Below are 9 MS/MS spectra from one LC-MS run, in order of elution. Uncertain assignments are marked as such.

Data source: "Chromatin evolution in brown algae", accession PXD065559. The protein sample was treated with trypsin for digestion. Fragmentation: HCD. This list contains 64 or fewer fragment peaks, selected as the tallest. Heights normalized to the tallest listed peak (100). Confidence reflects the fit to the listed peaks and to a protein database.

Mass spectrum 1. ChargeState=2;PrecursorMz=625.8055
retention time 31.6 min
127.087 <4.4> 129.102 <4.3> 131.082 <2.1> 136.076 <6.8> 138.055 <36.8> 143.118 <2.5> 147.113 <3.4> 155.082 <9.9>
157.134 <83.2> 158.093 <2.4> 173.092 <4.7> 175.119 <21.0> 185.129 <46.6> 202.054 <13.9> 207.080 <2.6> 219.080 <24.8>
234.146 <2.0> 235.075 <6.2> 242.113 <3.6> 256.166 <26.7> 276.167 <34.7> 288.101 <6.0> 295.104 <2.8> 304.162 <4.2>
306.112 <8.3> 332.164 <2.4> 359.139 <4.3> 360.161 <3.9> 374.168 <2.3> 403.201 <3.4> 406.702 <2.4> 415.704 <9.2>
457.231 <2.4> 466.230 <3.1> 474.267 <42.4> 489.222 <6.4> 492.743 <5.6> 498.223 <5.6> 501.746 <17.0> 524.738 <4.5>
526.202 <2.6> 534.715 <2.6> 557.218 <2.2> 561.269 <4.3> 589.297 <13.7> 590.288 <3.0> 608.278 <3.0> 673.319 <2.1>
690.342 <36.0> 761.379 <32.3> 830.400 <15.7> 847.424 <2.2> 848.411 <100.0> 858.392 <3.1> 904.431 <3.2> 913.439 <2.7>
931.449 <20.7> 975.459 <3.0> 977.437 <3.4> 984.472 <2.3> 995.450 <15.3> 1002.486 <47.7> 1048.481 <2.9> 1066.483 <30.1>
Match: AIAM[+15.9949]SATDGLQ[+0.9840]R - secure
What each peak is:
- y1, 175.119
- y2, 304.162
- y4, 474.267
- y5, 589.297
- y6, 690.342
- y7, 761.379
- y8, 848.411
- y9, 995.450
- y9²⁺, 498.223
- y10, 1066.483
- y11²⁺, 590.288
- b2, 185.129
- b3, 256.166
- b4, 403.201
- b6, 561.269
- y1-NH3, 158.093
- y6-NH3, 673.319
- y8-H2O, 830.400
- y8-H2O²⁺, 415.704
- y9-CH4SO, 931.449
- y9-H2O, 977.437
- y9-CH4SO²⁺, 466.230
- y9-H2O²⁺, 489.222
- y10-CH4SO, 1002.486
- y10-H2O, 1048.481
- y10-H2O²⁺, 524.738
- a2, 157.134
- internal AT-H2O, 155.082
- internal AT, 173.092
- internal M[+15.9949]S-CO, 207.080
- internal AM[+15.9949], 219.080
- internal M[+15.9949]S, 235.075
- internal AM[+15.9949]S-H2O, 288.101
- internal AM[+15.9949]S, 306.112
- internal IAM[+15.9949], 332.164

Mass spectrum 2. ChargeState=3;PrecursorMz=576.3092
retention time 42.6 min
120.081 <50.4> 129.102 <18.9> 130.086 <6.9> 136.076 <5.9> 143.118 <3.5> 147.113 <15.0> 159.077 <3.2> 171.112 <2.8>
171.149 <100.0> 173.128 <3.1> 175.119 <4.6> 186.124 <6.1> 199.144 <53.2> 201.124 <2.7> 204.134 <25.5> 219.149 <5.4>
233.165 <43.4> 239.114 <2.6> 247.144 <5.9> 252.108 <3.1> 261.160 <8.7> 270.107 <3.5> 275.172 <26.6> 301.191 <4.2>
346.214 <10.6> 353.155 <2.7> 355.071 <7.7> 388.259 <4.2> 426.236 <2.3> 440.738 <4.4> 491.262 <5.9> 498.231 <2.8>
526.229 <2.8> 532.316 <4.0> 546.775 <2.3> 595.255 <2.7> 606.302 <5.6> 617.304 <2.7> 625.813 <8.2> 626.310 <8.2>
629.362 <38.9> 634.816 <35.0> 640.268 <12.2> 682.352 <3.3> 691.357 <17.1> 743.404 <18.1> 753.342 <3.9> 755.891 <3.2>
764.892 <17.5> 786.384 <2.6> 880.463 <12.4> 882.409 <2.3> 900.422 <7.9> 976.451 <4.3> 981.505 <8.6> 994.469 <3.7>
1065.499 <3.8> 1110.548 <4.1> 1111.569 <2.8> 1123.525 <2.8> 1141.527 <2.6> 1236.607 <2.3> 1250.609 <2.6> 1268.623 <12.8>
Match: no peptide assigned

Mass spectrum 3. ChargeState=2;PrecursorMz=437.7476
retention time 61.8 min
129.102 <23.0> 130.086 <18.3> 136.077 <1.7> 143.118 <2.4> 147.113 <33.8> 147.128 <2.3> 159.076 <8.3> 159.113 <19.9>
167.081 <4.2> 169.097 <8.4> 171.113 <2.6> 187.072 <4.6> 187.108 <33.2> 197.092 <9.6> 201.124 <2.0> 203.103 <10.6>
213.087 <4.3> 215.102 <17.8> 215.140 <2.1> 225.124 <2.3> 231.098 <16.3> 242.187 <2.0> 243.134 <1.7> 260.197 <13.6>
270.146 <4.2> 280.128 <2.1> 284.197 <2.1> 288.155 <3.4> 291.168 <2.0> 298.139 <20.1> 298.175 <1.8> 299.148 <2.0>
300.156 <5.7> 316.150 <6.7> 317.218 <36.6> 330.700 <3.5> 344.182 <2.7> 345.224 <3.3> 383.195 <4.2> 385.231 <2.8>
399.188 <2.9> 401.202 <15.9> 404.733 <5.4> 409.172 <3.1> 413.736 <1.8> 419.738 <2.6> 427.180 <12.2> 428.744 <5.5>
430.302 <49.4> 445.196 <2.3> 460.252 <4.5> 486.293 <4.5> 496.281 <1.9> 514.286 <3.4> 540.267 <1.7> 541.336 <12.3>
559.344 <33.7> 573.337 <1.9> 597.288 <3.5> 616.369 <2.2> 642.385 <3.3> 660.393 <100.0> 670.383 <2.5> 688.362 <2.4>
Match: [+27.9949]-SVTELGLK - favoured; else S[+27.9949]VTELGLK - outside chance
What each peak is for the first candidate:
- y1, 147.113
- y2, 260.197
- y3, 317.218
- y4, 430.302
- y5, 559.344
- y6, 660.393
- y6²⁺, 330.700
- b2, 215.102
- b3, 316.150
- b4, 445.196
- y1-H2O, 129.102
- y1-NH3, 130.086
- y2-H2O, 242.187
- y5-H2O, 541.336
- y6-H2O, 642.385
- b2-H2O, 197.092
- b3-H2O, 298.139
- b4-H2O, 427.180
- b5-H2O, 540.267
- b6-H2O, 597.288
- a2, 187.108
- a3, 288.155
- precursor-H2O²⁺, 428.744
- internal LG-CO, 143.118
- internal LG, 171.113
- internal VT, 201.124
- internal TE-CO, 203.103
- internal TE-H2O, 213.087
- internal EL-CO, 215.140
- internal EL-H2O, 225.124
- internal TE, 231.098
- internal EL, 243.134
- internal LGL, 284.197
- internal ELG, 300.156
- internal TEL, 344.182
- internal TELG, 401.202

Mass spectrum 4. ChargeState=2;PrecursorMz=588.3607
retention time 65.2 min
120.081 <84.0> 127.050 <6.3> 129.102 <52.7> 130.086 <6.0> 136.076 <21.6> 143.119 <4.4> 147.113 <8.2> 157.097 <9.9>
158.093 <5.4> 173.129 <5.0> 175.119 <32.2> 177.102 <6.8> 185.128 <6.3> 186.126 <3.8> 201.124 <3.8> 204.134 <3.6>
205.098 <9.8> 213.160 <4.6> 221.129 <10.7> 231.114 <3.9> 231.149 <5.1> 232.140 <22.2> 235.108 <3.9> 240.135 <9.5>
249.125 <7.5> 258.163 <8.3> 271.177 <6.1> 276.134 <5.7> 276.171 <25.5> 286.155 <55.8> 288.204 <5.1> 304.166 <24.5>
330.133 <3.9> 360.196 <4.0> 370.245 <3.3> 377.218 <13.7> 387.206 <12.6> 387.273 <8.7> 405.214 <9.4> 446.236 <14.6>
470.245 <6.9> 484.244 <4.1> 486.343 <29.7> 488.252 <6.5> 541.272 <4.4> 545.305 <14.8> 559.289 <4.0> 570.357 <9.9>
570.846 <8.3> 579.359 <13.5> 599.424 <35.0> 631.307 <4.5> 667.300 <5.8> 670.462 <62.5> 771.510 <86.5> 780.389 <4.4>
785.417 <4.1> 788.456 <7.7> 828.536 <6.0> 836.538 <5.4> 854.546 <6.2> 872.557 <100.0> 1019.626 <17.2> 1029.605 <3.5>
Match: [+27.9949]-KFTTAIVVLR - favoured; else K[+27.9949]FTTAIVVLR - outside chance
What each peak is for the first candidate:
- y1, 175.119
- y2, 288.204
- y3, 387.273
- y4, 486.343
- y5, 599.424
- y6, 670.462
- y7, 771.510
- y8, 872.557
- y9, 1019.626
- b1, 157.097
- b2, 304.166
- b3, 405.214
- y1-NH3, 158.093
- y2-NH3, 271.177
- y3-NH3, 370.245
- y8-H2O, 854.546
- b2-H2O, 286.155
- b3-H2O, 387.206
- b4-H2O, 488.252
- b5-H2O, 559.289
- a1, 129.102
- a2, 276.171
- a3, 377.218
- precursor-H2O²⁺, 579.359
- internal AI, 185.128
- internal IV, 213.160
- internal FT-CO, 221.129
- internal FT-H2O, 231.114
- internal FT, 249.125
- Imm-F, 120.081

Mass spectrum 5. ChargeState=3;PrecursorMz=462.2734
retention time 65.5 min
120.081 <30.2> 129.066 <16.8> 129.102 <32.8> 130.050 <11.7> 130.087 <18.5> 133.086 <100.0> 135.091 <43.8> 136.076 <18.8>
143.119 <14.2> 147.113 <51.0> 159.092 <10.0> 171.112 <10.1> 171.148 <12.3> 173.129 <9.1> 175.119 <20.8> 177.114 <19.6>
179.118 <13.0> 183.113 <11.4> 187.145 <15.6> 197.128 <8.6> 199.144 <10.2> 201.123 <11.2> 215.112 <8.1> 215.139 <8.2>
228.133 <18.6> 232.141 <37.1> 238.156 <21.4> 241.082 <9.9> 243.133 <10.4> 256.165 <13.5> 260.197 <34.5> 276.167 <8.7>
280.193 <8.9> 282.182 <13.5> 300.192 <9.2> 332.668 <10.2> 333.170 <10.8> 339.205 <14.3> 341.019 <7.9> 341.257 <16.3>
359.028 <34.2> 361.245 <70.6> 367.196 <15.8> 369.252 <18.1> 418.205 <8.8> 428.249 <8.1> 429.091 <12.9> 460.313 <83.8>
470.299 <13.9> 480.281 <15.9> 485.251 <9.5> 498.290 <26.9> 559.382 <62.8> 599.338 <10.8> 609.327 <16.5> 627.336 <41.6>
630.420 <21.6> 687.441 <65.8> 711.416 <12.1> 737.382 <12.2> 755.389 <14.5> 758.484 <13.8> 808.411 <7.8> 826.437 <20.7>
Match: [+27.9949]-KVLEEAGAVVTLK - probable
What each peak is:
- y1, 147.113
- y2, 260.197
- y3, 361.245
- y4, 460.313
- y5, 559.382
- y5²⁺, 280.193
- y6, 630.420
- y7, 687.441
- y8, 758.484
- b2, 256.165
- b3, 369.252
- b4, 498.290
- b5, 627.336
- b7, 755.389
- b8, 826.437
- y1-NH3, 130.087
- b2-H2O, 238.156
- b4-H2O, 480.281
- b5-H2O, 609.327
- b7-H2O, 737.382
- a1, 129.102
- a3, 341.257
- a4, 470.299
- a5, 599.338
- internal AG, 129.066
- internal AV-CO, 143.119
- internal AV, 171.112
- internal VV-CO, 171.148
- internal VT-CO, 173.129
- internal VT-H2O, 183.113
- internal TL-CO, 187.145
- internal TL-H2O, 197.128
- internal VV, 199.144
- internal VT, 201.123
- internal TL, 215.139
- internal GAV, 228.133
- internal LE, 243.133
- internal VVT-H2O, 282.182
- internal VVT, 300.192

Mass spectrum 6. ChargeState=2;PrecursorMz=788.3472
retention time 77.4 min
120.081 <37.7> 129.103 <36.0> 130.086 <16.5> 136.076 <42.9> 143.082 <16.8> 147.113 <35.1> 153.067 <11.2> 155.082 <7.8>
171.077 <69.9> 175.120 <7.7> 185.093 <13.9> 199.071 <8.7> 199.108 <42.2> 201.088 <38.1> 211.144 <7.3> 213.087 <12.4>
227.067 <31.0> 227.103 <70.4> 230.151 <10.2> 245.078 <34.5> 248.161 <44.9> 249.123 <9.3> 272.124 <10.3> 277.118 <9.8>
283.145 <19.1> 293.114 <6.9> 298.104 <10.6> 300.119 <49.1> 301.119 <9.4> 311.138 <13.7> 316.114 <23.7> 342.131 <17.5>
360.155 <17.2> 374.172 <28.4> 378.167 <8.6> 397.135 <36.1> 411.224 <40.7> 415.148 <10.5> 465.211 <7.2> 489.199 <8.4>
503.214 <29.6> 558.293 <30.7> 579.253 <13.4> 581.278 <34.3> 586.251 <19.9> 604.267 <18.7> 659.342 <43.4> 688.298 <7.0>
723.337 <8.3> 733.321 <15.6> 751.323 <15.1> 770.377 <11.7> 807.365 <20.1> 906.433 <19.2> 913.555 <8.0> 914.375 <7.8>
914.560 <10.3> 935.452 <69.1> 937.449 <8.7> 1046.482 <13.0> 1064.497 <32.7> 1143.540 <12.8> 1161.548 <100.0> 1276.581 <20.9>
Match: [+27.9949]-AAEDPEFETFYTK - probable
What each peak is:
- y1, 147.113
- y2, 248.161
- y3, 411.224
- y4, 558.293
- y5, 659.342
- y7, 935.452
- y8, 1064.497
- y9, 1161.548
- y9²⁺, 581.278
- y10, 1276.581
- b2, 171.077
- b3, 300.119
- b4, 415.148
- y1-H2O, 129.103
- y1-NH3, 130.086
- y2-H2O, 230.151
- y6-H2O, 770.377
- y8-H2O, 1046.482
- y9-H2O, 1143.540
- b2-H2O, 153.067
- b4-H2O, 397.135
- a2, 143.082
- a3, 272.124
- internal DP-CO, 185.093
- internal PE-CO, 199.108
- internal AE, 201.088
- internal DP, 213.087
- internal ED-H2O, 227.067
- internal PE, 227.103
- internal ED, 245.078
- internal TF, 249.123
- internal EF, 277.118
- internal FY-CO, 283.145
- internal AED-H2O, 298.104
- internal FY, 311.138
- internal AED, 316.114
- internal EDP, 342.131
- internal FET-H2O, 360.155
- internal PEF, 374.172
- internal FET, 378.167
- internal DPEF, 489.199
- internal PEFE, 503.214
- Imm-F, 120.081
- Imm-Y, 136.076

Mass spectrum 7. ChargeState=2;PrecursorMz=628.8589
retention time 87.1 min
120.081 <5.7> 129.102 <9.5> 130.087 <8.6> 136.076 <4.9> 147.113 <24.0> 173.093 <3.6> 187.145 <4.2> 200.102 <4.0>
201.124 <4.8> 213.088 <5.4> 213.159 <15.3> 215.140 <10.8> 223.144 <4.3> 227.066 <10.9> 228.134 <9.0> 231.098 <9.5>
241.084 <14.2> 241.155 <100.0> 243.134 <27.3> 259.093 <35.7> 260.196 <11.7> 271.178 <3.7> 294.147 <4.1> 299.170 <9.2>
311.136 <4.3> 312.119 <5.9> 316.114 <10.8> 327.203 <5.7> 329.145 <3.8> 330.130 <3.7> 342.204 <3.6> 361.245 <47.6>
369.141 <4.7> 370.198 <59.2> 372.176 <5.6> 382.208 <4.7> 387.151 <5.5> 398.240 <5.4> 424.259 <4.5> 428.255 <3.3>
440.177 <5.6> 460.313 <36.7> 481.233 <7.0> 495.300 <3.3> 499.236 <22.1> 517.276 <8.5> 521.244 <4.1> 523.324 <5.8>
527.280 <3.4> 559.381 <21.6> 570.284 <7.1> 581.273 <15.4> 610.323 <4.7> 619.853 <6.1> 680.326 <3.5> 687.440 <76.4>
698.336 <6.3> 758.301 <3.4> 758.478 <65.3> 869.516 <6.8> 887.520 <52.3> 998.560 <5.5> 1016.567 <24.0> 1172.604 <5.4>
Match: [+27.9949]-VLEEAGAVVTLK - probable
What each peak is:
- y1, 147.113
- y2, 260.196
- y3, 361.245
- y4, 460.313
- y5, 559.381
- y7, 687.440
- y8, 758.478
- y9, 887.520
- y10, 1016.567
- b2, 241.155
- b3, 370.198
- b4, 499.236
- b7, 698.336
- y1-H2O, 129.102
- y1-NH3, 130.087
- y9-H2O, 869.516
- y10-H2O, 998.560
- b2-H2O, 223.144
- b4-H2O, 481.233
- b7-H2O, 680.326
- a2, 213.159
- a3, 342.204
- precursor-H2O²⁺, 619.853
- internal TL-CO, 187.145
- internal AGA, 200.102
- internal VT, 201.124
- internal TL, 215.140
- internal GAV, 228.134
- internal EE-CO, 231.098
- internal EE-H2O, 241.084
- internal LE, 243.134
- internal EE, 259.093
- internal AGAV, 299.170
- internal EEA-H2O, 312.119
- internal GAVV, 327.203
- internal EAGA, 329.145
- internal EEA, 330.130
- internal LEE, 372.176
- internal EEAG, 387.151

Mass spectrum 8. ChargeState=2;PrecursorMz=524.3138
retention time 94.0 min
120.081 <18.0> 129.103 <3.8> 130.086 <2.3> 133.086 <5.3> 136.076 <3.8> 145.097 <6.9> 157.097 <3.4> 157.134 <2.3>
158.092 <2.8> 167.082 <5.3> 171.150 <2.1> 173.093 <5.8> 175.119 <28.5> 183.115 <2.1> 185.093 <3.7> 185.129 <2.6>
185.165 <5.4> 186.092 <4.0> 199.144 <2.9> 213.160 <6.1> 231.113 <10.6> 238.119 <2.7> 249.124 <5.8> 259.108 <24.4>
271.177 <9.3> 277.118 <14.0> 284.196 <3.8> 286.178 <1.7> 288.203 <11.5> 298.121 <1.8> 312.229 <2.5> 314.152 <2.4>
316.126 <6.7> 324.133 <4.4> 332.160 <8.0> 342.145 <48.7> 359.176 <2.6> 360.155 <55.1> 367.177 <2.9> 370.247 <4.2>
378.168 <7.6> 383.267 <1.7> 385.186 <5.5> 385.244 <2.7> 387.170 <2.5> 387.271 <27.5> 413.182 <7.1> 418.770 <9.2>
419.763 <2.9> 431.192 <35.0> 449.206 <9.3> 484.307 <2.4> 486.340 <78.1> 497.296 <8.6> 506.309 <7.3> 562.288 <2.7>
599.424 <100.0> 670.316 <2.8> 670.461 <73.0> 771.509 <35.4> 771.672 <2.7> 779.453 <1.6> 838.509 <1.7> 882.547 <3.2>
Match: [+27.9949]-FTTAIVVLR - favoured; else FT[+27.9949]TAIVVLR - outside chance
What each peak is for the first candidate:
- y1, 175.119
- y2, 288.203
- y3, 387.271
- y4, 486.340
- y5, 599.424
- y6, 670.461
- y7, 771.509
- b2, 277.118
- b3, 378.168
- b4, 449.206
- b5, 562.288
- y1-NH3, 158.092
- y2-NH3, 271.177
- y3-NH3, 370.247
- b2-H2O, 259.108
- b3-H2O, 360.155
- b4-H2O, 431.192
- a2, 249.124
- internal TA-CO, 145.097
- internal AI-CO, 157.134
- internal VV-CO, 171.150
- internal TA, 173.093
- internal AI, 185.129
- internal IV-CO, 185.165
- internal VV, 199.144
- internal IV, 213.160
- internal AIV, 284.196
- internal TAI, 286.178
- internal IVV, 312.229
- internal AIVV, 383.267
- internal TAIV, 385.244
- Imm-F, 120.081

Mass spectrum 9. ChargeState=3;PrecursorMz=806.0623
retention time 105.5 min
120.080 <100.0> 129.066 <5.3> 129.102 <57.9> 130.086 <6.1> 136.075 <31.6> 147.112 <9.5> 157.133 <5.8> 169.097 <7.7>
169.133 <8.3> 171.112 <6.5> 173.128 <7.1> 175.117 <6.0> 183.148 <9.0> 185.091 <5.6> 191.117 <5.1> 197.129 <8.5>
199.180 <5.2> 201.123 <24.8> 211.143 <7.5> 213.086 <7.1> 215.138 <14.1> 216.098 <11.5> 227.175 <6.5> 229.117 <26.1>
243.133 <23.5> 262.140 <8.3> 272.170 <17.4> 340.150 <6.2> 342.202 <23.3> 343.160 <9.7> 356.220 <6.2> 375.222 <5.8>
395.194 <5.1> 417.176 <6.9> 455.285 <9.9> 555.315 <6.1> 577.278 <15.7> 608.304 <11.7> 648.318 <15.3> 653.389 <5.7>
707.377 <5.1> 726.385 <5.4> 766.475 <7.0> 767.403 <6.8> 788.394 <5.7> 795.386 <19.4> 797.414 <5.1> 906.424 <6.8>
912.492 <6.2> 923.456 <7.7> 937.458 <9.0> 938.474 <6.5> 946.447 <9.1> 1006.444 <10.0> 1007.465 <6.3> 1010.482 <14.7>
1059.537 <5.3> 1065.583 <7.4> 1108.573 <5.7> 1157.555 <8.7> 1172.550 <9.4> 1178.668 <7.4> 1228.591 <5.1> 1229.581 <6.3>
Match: LELAQFDELEAFSQFASDLDK - probable
What each peak is:
- y1, 147.112
- y2, 262.140
- y3, 375.222
- y5, 577.278
- y6, 648.318
- y7, 795.386
- y8, 923.456
- y9, 1010.482
- y10, 1157.555
- y11, 1228.591
- b2, 243.133
- b3, 356.220
- b5, 555.315
- b8, 946.447
- b9, 1059.537
- y1-H2O, 129.102
- y1-NH3, 130.086
- y8-NH3, 906.424
- a2, 215.138
- Imm-F, 120.080